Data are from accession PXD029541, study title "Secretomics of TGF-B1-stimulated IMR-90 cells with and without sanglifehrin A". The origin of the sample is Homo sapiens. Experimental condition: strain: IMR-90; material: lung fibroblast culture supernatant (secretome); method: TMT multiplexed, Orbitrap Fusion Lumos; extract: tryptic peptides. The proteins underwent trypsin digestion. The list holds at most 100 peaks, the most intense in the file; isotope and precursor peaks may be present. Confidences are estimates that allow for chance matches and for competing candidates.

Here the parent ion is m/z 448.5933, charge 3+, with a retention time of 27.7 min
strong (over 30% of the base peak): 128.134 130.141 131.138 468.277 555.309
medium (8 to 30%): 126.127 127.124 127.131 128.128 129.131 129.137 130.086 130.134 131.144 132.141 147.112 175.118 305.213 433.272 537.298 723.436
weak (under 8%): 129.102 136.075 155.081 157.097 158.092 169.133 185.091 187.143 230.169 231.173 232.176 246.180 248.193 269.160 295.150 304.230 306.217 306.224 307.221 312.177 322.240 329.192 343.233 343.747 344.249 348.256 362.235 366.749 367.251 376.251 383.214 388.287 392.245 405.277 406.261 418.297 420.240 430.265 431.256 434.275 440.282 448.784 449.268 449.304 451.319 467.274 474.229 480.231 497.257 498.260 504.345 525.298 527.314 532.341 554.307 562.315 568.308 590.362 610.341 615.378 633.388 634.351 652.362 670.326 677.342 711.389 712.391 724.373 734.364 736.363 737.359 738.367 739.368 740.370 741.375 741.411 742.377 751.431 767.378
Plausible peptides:
* [+304.2071]-QVTTINAHR (0.99)
Modified residues: a TMTpro tag on the N-terminus
Molecular formula: C51[13C]7H99N17[15N]2O17
Mass error: -4.5 ppm
Bonds covered: 8 of 8
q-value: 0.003
Order taken from the database: none
Marked peaks: [(175.12, "y1"), (312.18, "y2"), (383.21, "y3"), (497.26, "y4"), (610.34, "y5"), (711.39, "y6"), (433.27, "b1"), (532.34, "b2"), (633.39, "b3"), (158.09, "y1-NH3"), (295.15, "y2-NH3"), (480.23, "y4-NH3"), (615.38, "b3-H2O"), (405.28, "a1"), (504.35, "a2"), (305.21, "cleaved tag"), (126.13, "reporter"), (127.12, "reporter"), (127.13, "reporter"), (128.13, "reporter"), (128.13, "reporter"), (129.13, "reporter"), (129.14, "reporter"), (130.13, "reporter"), (130.14, "reporter"), (131.14, "reporter"), (131.14, "reporter"), (132.14, "reporter"), (306.22, "cleaved tag 13C"), (434.28, "b1 13C"), (498.26, "y4 13C"), (712.39, "y6 13C")]